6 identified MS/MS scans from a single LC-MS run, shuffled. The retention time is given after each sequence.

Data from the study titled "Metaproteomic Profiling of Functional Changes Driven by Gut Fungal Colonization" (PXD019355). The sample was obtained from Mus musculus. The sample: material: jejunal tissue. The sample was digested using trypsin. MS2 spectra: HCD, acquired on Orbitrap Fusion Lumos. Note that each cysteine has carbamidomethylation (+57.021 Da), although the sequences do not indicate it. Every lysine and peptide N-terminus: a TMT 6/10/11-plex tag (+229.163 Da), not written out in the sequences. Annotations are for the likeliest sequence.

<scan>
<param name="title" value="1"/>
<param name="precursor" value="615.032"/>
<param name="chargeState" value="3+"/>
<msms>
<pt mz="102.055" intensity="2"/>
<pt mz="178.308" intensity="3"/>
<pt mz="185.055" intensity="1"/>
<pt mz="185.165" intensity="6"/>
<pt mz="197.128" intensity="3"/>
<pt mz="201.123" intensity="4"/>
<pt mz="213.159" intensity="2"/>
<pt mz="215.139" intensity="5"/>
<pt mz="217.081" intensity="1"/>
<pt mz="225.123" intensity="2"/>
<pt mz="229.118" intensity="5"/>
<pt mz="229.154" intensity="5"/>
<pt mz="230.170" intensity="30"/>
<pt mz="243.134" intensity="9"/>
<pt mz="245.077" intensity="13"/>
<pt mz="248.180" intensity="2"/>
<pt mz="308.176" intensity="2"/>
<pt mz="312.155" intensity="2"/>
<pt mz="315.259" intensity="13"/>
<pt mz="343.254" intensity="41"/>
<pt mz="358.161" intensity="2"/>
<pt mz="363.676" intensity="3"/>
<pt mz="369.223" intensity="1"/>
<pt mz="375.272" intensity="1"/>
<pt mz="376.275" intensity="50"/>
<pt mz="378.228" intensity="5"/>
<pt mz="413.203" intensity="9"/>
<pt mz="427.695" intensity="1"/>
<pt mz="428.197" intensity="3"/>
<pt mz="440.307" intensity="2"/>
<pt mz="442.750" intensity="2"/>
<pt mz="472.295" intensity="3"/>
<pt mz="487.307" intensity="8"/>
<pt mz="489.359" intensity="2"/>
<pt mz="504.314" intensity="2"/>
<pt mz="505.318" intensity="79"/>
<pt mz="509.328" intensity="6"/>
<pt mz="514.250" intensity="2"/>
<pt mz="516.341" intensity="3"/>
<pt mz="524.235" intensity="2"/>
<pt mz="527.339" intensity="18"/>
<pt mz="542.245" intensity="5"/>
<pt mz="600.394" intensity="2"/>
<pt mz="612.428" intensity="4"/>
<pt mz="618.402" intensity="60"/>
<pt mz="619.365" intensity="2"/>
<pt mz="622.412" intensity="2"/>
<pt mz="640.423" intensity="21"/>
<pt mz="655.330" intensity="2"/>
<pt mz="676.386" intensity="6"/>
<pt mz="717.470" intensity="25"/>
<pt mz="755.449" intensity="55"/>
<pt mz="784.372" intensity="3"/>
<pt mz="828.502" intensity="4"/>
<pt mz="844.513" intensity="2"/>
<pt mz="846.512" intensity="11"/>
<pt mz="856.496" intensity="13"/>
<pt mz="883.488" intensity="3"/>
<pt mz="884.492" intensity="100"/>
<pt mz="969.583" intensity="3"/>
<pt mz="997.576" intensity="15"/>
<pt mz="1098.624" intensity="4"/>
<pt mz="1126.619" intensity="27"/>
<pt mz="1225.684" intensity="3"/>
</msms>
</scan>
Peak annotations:
y1	376.28
y2	505.32
y3	618.40
y4	717.47
y5	846.51
b1	343.25
b2	440.31
b3	527.34
b4	640.42
b5	755.45
b6	884.49
b7	997.58
b8	1126.62
b9	1225.68
y2-H2O	487.31
y3-H2O	600.39
y5-H2O	828.50
b3-H2O	509.33
b4-H2O	622.41
a1	315.26
a4	612.43
a6	856.50
a7	969.58
a8	1098.62
int VI-CO	185.17
int SL	201.12
int VI	213.16
int EL-CO	215.14
int DE-CO	217.08
int EL-H2O	225.12
int LD	229.12
int EL	243.13
int DE	245.08
int LDE	358.16
int PSLD	413.20
int PSLDE	542.25
int PSLDEL	655.33
Imm-E	102.06
tag ion	230.17
Assignment: IPSLDELEVIEK [99%]
RT (min): 119.3

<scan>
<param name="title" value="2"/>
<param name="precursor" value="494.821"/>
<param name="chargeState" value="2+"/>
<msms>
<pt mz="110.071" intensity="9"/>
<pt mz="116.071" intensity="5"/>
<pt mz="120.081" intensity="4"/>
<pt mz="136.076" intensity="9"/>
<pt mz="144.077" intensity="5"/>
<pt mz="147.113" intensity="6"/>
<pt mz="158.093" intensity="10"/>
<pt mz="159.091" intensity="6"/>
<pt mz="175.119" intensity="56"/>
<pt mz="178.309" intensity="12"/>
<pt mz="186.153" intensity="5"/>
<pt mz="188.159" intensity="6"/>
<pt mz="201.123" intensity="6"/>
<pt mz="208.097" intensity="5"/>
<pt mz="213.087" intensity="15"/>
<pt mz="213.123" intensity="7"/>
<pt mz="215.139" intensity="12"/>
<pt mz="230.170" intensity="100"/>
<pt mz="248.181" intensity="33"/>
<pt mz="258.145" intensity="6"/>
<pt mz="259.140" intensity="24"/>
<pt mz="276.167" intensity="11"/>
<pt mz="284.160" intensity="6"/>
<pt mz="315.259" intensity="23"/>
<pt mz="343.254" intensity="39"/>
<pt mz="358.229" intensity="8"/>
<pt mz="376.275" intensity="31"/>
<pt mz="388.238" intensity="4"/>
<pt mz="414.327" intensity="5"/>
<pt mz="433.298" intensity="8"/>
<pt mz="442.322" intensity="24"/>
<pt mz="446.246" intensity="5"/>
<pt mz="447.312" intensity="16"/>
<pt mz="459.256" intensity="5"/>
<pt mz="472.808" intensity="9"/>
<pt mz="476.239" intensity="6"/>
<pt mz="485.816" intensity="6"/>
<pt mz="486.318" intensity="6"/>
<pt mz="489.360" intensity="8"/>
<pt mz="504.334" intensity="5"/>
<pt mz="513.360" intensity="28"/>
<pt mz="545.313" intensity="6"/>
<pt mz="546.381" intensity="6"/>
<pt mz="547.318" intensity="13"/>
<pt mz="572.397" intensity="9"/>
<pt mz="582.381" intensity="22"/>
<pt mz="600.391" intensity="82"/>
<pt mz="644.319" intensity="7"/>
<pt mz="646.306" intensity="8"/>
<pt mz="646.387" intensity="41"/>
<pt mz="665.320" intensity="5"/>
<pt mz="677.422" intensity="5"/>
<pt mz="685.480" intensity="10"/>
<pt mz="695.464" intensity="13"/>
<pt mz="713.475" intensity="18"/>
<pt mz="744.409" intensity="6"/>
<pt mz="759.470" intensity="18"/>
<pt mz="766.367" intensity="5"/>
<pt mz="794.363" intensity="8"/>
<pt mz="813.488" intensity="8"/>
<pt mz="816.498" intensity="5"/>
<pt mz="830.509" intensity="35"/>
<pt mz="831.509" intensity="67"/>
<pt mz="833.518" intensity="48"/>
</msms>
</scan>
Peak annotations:
y1	175.12
y2	276.17
y5	547.32
y6	646.39
b1	343.25
b2	442.32
b3	513.36
b4	600.39
b5	713.48
y1-NH3	158.09
y2-NH3	259.14
y4-NH3	459.26
b4-H2O	582.38
b5-H2O	695.46
a1	315.26
a2	414.33
a4	572.40
a5	685.48
precursor-H2O 2+	485.82
int SI	201.12
int IT	215.14
int VAS	258.15
tag ion	230.17
precursor-H2O 2+ iso1	486.32
Assignment: IVASITR [95%]
RT (min): 55.7

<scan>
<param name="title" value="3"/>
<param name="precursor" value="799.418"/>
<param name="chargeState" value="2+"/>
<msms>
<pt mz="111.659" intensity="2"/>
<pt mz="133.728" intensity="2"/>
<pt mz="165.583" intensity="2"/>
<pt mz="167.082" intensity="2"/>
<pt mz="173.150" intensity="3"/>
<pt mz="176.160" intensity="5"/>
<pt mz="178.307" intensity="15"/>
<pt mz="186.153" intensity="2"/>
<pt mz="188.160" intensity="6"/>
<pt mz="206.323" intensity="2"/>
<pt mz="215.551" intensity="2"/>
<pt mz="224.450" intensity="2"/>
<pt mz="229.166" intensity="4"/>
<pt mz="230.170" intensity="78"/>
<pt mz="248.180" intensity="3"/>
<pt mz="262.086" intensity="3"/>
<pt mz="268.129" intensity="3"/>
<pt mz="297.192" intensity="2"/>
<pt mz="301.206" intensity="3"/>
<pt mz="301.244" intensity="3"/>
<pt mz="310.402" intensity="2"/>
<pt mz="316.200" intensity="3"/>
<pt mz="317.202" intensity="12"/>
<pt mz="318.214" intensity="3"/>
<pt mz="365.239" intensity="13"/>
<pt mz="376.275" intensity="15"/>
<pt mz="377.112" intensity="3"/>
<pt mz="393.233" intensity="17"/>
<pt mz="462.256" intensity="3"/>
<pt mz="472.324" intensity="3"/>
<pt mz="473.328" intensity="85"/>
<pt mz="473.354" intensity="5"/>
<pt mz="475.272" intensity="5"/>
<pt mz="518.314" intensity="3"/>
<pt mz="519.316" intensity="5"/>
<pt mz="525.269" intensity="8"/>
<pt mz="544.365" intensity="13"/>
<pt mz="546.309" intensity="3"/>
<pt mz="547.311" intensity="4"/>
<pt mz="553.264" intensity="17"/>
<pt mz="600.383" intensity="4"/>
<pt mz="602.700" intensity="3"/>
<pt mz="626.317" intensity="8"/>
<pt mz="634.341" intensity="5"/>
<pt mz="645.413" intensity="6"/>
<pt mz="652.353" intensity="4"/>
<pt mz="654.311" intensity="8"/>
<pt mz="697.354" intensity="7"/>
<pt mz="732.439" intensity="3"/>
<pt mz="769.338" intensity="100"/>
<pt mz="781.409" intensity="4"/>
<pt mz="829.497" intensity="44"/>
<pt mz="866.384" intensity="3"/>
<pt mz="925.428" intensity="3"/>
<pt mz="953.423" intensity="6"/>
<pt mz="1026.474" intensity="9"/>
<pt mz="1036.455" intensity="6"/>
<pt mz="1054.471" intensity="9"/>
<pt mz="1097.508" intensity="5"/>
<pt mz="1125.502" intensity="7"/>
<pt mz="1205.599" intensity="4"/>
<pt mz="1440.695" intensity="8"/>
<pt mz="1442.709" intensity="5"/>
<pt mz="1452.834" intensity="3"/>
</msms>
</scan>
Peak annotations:
y1	376.28
y2	473.33
y3	544.37
y4	645.41
y5	732.44
y6	829.50
y9	1205.60
b1	393.23
b2	553.26
b3	654.31
b4	769.34
b5	866.38
b6	953.42
b7	1054.47
b8	1125.50
b7-H2O	1036.46
a1	365.24
a2	525.27
a3	626.32
a6	925.43
a7	1026.47
a8	1097.51
int CT	262.09
int CTD	377.11
tag ion	230.17
Assignment: YCTDPSTAPK [99%]
RT (min): 44.6

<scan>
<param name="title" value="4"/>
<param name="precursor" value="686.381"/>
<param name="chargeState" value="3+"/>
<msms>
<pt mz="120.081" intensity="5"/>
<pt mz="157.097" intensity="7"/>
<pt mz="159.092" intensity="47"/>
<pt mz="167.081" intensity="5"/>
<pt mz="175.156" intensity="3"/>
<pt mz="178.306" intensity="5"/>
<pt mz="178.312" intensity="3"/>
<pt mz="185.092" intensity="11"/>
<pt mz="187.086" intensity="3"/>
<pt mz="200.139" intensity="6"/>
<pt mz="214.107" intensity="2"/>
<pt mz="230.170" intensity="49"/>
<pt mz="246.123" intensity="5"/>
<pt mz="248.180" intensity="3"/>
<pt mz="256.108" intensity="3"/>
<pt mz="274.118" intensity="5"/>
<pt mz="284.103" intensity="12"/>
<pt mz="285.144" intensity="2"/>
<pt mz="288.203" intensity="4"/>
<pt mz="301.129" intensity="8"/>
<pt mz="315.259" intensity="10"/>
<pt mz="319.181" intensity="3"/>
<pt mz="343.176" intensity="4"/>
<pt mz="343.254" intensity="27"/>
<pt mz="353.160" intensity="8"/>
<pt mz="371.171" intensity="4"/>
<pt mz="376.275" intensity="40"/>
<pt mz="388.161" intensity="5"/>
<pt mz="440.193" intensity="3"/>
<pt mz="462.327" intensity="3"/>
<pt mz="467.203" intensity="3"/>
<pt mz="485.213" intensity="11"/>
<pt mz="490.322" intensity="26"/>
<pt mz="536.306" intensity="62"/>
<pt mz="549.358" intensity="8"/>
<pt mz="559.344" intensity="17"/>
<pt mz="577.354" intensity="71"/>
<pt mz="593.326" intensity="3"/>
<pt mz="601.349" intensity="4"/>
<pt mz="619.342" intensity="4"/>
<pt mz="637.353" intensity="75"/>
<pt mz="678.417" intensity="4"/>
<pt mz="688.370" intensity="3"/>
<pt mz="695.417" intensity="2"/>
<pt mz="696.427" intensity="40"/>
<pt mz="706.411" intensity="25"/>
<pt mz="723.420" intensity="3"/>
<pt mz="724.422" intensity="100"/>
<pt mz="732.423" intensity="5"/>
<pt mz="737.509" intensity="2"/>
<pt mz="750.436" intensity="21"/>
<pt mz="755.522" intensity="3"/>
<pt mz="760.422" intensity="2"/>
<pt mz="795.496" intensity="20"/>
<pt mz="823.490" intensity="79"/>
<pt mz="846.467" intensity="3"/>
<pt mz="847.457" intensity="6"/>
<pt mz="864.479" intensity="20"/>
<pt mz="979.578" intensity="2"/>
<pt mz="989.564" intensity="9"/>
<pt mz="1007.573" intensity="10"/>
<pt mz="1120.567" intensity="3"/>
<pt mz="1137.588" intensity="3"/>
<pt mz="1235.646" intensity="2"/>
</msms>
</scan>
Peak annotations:
y1	376.28
y2	536.31
y3	637.35
y3 2+	319.18
y4	750.44
y5	864.48
y7	1137.59
b1	343.25
b2	490.32
b3	577.35
b4	724.42
b5	823.49
b7	1007.57
y3-H2O	619.34
y4-H2O	732.42
y5-H2O	846.47
y5-NH3	847.46
y7-NH3	1120.57
b3-H2O	559.34
b4-H2O	706.41
b7-H2O	989.56
a1	315.26
a2	462.33
a3	549.36
a4	696.43
a5	795.50
a7	979.58
int PS-CO	157.10
int PS-H2O	167.08
int PS	185.09
int SW-CO	246.12
int SW-H2O	256.11
int SW	274.12
int WN	301.13
int PSW-H2O	353.16
int PSW	371.17
int SWN	388.16
int PSWN	485.21
Imm-F	120.08
Imm-W	159.09
tag ion	230.17
Assignment: LFSFVPSWNLTCK [99%]
RT (min): 125.4

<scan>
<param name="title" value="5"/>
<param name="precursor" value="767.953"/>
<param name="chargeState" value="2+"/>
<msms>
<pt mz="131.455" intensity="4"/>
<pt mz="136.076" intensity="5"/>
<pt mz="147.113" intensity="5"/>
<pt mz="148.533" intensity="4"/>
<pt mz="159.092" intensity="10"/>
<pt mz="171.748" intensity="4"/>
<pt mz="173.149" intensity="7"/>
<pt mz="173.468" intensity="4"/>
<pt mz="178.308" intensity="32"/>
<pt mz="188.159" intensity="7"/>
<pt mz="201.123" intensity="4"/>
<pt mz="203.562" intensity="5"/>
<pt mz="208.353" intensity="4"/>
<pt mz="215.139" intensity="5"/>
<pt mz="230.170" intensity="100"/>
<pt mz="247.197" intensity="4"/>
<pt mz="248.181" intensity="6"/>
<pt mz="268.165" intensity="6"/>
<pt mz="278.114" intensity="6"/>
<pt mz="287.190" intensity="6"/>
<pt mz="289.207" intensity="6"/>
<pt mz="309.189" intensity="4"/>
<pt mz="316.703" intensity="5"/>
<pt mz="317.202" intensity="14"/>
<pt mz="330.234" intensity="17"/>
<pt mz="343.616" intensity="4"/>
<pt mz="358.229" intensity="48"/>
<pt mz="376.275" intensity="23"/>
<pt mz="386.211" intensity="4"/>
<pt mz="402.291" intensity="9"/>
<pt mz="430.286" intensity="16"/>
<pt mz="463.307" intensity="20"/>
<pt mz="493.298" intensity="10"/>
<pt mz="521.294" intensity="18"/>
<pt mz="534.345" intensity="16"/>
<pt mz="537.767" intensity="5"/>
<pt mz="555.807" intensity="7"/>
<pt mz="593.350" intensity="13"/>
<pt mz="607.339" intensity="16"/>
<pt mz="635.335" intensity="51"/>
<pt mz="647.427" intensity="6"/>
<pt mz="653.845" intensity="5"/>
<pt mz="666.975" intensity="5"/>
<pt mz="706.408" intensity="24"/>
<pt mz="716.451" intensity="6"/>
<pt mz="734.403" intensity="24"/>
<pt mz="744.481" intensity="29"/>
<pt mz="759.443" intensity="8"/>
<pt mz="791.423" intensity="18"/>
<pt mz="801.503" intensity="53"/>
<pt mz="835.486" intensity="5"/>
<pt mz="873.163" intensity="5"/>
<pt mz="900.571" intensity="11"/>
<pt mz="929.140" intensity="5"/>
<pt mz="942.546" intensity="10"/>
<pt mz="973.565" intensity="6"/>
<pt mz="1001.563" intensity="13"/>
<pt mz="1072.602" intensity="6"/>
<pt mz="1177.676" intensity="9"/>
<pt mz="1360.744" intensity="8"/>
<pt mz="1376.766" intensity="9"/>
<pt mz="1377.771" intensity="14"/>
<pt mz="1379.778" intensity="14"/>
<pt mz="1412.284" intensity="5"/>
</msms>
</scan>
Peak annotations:
y1	376.28
y2	463.31
y3	534.35
y4	647.43
y5	744.48
y6	801.50
y7	900.57
y9	1177.68
b1	358.23
b2	521.29
b3	635.34
b4	734.40
b5	791.42
b7	1001.56
b8	1072.60
a1	330.23
a2	493.30
a3	607.34
a4	706.41
a7	973.57
precursor-NH3 2+	759.44
int GPL	268.17
int YN	278.11
Imm-Y	136.08
tag ion	230.17
Assignment: QYNVGPLASK [99%]
RT (min): 68.0

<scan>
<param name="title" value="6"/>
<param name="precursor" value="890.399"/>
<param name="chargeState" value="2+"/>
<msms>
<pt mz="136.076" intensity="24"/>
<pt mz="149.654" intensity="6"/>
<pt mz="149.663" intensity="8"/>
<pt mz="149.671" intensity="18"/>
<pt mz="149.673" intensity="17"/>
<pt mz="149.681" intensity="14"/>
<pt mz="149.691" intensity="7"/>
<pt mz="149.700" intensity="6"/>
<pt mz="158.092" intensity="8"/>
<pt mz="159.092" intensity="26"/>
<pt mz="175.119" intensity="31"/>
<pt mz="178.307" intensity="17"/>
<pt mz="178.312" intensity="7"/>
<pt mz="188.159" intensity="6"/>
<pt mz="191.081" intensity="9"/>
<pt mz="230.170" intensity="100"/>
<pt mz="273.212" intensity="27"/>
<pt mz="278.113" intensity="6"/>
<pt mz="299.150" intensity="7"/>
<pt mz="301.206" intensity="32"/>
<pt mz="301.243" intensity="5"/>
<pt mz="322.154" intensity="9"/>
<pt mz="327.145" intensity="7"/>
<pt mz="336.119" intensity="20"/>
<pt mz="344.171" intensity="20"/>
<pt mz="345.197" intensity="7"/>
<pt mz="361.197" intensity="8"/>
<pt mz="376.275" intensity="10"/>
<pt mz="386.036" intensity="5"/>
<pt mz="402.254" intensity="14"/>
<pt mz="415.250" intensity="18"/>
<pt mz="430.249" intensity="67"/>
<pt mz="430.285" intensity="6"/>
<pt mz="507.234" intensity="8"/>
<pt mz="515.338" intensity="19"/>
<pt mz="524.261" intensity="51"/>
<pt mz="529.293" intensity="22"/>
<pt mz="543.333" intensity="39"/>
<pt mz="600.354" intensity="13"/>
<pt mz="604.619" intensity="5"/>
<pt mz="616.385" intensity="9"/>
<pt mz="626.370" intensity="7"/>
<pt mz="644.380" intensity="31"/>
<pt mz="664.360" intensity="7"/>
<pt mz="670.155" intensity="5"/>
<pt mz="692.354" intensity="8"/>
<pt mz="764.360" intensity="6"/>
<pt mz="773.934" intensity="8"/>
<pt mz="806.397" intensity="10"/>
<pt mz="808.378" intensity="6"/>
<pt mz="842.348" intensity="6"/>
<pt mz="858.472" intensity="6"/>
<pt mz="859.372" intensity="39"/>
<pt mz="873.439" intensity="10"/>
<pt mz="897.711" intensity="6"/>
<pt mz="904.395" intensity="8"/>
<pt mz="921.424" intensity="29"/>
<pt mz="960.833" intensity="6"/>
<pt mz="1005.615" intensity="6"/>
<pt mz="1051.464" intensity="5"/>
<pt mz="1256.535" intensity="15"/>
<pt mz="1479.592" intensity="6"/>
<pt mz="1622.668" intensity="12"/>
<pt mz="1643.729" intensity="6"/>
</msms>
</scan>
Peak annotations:
y1	175.12
y2	361.20
y3	524.26
y6	859.37
y11	1479.59
b1	301.21
b2	415.25
b3	529.29
b4	692.35
b5	806.40
b6	921.42
b9	1256.54
y1-NH3	158.09
y2-NH3	344.17
y3-NH3	507.23
y6-NH3	842.35
b6-NH3	904.40
a1	273.21
a4	664.36
int NY	278.11
int DYG	336.12
Imm-Y	136.08
Imm-W	159.09
tag ion	230.17
Assignment: ANNYNDYGDYWR [99%]
RT (min): 71.1